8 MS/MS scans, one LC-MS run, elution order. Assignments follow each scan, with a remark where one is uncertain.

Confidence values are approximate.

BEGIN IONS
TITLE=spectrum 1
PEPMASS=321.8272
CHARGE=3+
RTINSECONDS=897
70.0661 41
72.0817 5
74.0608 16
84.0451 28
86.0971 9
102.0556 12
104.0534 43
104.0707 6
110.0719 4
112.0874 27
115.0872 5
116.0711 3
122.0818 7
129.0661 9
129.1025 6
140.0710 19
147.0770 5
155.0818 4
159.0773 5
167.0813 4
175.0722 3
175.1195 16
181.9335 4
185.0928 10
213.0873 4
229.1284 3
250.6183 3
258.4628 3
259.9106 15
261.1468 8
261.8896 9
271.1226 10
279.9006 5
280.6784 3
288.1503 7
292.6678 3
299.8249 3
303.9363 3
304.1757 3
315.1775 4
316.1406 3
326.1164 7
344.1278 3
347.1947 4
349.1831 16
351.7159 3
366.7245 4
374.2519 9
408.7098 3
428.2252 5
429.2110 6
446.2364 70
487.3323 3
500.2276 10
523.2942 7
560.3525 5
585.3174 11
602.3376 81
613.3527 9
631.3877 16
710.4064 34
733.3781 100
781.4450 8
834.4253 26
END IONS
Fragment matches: no ion series assigned
Likeliest peptide: no peptide assigned

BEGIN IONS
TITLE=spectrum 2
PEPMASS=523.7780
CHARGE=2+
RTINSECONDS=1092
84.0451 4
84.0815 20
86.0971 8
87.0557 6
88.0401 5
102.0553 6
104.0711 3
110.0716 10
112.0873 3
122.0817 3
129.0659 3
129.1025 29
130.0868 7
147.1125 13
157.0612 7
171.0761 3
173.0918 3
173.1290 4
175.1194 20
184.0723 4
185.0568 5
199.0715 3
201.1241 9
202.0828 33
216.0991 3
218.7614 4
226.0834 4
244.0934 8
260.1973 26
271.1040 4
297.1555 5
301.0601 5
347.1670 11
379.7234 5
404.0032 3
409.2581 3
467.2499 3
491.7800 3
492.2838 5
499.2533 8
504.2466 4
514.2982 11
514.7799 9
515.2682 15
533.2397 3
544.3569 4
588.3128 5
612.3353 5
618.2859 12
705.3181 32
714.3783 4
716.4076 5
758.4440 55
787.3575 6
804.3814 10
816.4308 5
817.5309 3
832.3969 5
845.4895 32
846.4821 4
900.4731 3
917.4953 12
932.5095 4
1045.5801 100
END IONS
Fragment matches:
mz,ion
147.11,y(1) +K
260.20,y(2) +I
758.44,y(7)
379.72,y(7)(2+)
845.49,y(8) +S
932.51,y(9) +S
202.08,b(2) +NS
787.36,b(8)
129.10,y(1)-H2O
130.09,y(1)-NH3
184.07,b(2)-H2O
185.06,b(2)-NH3
271.10,b(3)-H2O
87.06,a(1)
514.78,precursor-H2O(2+)
515.27,precursor-NH3(2+)
499.25,internal-PSAKD
612.34,internal-PSAKDI
84.08,imm K-NH3
86.10,imm L/I
88.04,imm D
Likeliest peptide: NSSPSAKDIK
Confidence: fairly confident

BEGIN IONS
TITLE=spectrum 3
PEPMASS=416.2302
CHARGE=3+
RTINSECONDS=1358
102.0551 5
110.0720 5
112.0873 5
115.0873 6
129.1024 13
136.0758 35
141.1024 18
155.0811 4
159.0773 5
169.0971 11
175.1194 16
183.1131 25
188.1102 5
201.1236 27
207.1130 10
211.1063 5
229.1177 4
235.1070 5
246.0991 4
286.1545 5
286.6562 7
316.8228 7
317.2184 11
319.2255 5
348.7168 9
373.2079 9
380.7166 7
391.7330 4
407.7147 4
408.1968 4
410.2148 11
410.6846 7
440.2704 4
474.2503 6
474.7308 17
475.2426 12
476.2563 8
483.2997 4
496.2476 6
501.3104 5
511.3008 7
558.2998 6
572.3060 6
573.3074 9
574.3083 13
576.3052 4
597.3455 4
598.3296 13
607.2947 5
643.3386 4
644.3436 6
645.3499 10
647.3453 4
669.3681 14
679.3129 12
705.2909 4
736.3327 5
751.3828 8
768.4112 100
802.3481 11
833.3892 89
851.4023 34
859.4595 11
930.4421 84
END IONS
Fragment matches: no ion series assigned
Likeliest peptide: no reliable match

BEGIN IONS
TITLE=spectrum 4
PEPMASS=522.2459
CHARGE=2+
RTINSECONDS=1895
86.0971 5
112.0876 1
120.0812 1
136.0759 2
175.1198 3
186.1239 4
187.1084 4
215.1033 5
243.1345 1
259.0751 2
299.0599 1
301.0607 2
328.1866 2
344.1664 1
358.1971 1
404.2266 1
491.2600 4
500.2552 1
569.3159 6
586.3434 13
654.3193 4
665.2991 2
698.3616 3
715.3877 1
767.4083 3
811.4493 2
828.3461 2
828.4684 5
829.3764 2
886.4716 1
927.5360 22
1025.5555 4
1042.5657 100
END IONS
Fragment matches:
mz,ion
175.12,y(1) +R
404.23,y(4) +GAT
491.26,y(5) +S
654.32,y(6) +Y
767.41,y(7) +I
259.08,b(2)-H2O
86.10,imm L/I
112.09,imm R-NH3
136.08,imm Y
Likeliest peptide: EM(+15.99)IYSGATR
Confidence: fairly confident

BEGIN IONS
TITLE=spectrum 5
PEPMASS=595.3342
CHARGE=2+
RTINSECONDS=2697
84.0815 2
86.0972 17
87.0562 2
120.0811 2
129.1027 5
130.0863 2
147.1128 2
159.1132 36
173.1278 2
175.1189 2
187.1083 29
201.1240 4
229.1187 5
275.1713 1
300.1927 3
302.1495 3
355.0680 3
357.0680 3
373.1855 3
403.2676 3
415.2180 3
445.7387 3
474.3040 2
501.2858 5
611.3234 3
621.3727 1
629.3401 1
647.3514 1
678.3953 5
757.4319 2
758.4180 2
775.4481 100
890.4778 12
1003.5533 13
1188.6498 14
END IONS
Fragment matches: no ion series assigned
Likeliest peptide: no confident match

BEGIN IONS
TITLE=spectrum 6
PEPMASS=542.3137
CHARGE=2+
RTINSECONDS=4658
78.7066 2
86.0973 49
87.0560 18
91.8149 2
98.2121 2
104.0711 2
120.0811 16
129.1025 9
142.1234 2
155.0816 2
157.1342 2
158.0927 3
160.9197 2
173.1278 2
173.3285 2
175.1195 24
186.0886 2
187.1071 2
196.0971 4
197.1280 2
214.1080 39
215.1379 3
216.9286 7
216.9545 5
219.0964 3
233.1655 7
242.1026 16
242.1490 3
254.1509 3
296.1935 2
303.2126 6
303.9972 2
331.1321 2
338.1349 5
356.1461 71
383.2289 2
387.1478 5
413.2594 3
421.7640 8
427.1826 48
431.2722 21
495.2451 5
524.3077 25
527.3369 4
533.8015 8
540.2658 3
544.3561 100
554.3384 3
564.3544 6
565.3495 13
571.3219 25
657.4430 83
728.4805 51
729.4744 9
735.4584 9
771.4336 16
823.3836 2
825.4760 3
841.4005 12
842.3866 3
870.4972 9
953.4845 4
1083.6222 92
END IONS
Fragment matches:
mz,ion
175.12,y(1) +R
544.36,y(4) +KQL
657.44,y(5) +L
728.48,y(6) +A
356.15,b(3) +EPE
427.18,b(4) +A
540.27,b(5) +L
158.09,y(1)-NH3
527.34,y(4)-NH3
338.13,b(3)-H2O
533.80,precursor-NH3(2+)
1083.62,precursor
242.15,internal-QL
86.10,imm L/I
Likeliest peptide: EPEALKQLR
Confidence: doubtful

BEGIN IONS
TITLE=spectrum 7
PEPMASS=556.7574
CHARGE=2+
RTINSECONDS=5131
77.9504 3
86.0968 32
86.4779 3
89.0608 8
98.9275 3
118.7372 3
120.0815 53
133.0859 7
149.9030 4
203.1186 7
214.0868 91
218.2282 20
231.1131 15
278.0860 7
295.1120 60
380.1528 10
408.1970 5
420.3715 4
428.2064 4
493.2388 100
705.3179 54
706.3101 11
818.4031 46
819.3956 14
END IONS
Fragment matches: no ion series assigned
Likeliest peptide: unidentified

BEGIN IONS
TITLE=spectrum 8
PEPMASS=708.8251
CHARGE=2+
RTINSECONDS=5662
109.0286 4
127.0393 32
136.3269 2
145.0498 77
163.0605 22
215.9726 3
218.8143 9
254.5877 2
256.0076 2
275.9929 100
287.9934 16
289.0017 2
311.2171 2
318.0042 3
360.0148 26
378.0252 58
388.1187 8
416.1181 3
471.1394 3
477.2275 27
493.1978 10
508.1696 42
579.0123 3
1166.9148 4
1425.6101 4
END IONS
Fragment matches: no ion series assigned
Likeliest peptide: not identified

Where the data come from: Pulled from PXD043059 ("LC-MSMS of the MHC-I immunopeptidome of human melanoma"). The sample under study is from Homo sapiens. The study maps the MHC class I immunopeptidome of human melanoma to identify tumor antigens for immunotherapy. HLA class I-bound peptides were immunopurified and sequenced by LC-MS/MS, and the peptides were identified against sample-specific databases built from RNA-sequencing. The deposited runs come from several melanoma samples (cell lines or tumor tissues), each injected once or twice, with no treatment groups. The sample: extract: MHC class I immunoprecipitated peptides. Prep note: protease digestion skipped. MS instrument: orbitrap.